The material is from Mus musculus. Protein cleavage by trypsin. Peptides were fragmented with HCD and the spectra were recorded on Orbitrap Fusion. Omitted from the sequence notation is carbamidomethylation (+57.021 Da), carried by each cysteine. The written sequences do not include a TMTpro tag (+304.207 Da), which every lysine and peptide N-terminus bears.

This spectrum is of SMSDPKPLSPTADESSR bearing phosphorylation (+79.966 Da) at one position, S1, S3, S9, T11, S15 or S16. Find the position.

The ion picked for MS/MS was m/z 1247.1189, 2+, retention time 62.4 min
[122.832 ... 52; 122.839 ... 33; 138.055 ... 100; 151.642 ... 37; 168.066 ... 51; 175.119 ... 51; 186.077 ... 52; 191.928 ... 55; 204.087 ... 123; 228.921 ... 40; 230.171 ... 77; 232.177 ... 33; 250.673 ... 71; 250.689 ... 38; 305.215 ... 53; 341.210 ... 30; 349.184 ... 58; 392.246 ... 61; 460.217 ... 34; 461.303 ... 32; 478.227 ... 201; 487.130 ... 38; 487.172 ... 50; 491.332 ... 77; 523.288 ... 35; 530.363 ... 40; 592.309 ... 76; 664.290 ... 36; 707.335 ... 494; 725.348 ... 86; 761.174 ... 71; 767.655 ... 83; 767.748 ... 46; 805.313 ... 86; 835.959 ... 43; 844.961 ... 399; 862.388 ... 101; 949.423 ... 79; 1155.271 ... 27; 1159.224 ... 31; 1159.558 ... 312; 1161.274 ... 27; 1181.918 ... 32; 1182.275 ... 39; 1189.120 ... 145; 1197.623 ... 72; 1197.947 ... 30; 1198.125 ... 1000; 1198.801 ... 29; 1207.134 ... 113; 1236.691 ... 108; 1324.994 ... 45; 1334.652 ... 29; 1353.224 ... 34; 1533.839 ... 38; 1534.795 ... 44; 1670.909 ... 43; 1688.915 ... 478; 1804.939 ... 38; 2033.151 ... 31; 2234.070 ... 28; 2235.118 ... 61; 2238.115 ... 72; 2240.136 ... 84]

Agreement with b1 at 392.246 and b2 at 523.288 is found for S3 but not for S1. Looking at y13^2 at 844.961, y11 at 1159.558 and y13 at 1688.915, the match is with S3, not with S9. y13^2 at 844.961, y11 at 1159.558 and y13 at 1688.915: consistent with S3, not with T11. Site = S3; peptide = SMS[+79.9663]DPKPLSPTADESSR.

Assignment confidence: 99%
Peak identities: 175.12 [y1], 305.22 [intact tag], 349.18 [y3], 392.25 [b1], 460.22 [y4-H2O], 478.23 [y4], 523.29 [b2], 530.36 [internal PK], 592.31 [b3-H3PO4], 664.29 [y6], 707.34 [b4-H3PO4], 805.31 [b4], 835.96 [y13-H2O^2], 844.96 [y13^2], 862.39 [y8], 949.42 [y9], 1159.56 [y11], 1198.13 [p-H3PO4^2], 1236.69 [b6-H3PO4], 1670.91 [y13-H2O], 1688.92 [y13]